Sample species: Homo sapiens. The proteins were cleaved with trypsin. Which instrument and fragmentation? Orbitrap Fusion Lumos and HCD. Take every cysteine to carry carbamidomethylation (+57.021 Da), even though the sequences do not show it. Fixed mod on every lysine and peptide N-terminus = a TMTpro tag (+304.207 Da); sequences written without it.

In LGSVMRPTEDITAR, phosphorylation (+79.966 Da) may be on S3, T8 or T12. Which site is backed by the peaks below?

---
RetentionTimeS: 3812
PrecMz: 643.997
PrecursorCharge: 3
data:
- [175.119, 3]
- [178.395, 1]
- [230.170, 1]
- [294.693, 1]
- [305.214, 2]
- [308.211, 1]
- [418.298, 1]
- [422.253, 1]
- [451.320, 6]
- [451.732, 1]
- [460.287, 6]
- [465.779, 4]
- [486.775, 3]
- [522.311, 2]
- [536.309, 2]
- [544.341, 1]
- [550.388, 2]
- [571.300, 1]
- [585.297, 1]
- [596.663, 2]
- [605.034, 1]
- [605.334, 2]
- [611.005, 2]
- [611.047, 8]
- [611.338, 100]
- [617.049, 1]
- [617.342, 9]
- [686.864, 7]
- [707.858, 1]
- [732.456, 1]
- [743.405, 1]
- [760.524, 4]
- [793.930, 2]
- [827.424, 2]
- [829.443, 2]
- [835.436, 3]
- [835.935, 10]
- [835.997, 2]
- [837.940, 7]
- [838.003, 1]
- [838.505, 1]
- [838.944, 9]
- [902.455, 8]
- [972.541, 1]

The modification is assigned to S3: LGS(ph)VMRPTEDITAR. What is seen for y8^2 at 451.732 and y8 at 902.455 fits S3 and does not fit T8. When tested against y8^2 at 451.732, y4 at 460.287 and y8 at 902.455, the placement at S3 holds and the placement at T12 does not.

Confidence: 99%
Peak labels: 175.119: y1; 305.214: intact tag; 418.298: b1; 451.732: y8^2; 460.287: y4; 465.779: b6-H3PO4^2; 544.341: b3-H3PO4; 611.338: parent-H3PO4^3; 686.864: b10-H3PO4^2; 707.858: y13-H3PO4^2; 743.405: b11-H3PO4^2; 793.930: b12-H3PO4^2; 829.443: b13-H3PO4^2; 902.455: y8